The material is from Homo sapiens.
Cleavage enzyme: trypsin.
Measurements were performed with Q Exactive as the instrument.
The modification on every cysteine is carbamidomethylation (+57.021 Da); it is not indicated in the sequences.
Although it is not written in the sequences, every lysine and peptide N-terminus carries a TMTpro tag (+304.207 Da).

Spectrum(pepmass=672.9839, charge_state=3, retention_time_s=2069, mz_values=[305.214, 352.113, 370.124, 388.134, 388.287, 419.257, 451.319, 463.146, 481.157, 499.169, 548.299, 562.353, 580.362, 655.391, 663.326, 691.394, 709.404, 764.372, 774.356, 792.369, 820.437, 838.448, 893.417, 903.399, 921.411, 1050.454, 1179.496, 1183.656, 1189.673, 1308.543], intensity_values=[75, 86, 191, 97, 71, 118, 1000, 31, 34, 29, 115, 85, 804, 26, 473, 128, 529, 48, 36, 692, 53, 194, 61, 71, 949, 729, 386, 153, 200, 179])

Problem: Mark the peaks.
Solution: 451.319 (y(1)); 580.362 (y(2)); 709.404 (y(3)); 838.448 (y(4)); 419.257 (b(1)); 548.299 (b(2)); 663.326 (b(3)); 792.369 (b(4)); 921.411 (b(5)); 1050.454 (b(6)); 1179.496 (b(7)); 1308.543 (b(8)); 562.353 (y(2)-H2O); 691.394 (y(3)-H2O); 820.437 (y(4)-H2O); 774.356 (b(4)-H2O); 903.399 (b(5)-H2O); 764.372 (a(4)); 893.417 (a(5)); 370.124 (internal EEE-H2O); 388.134 (internal EEE); 305.214 (intact tag)

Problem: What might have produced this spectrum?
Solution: NEDEEEEEEEK (very strong, 99%)

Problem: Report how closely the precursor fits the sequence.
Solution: Using the theoretical m/z of 672.9841, one obtains an error of -0.3 ppm.

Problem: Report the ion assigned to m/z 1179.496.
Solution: m/z 1179.496 = b(7); the first 7 residues (NEDEEEE), charge 1+.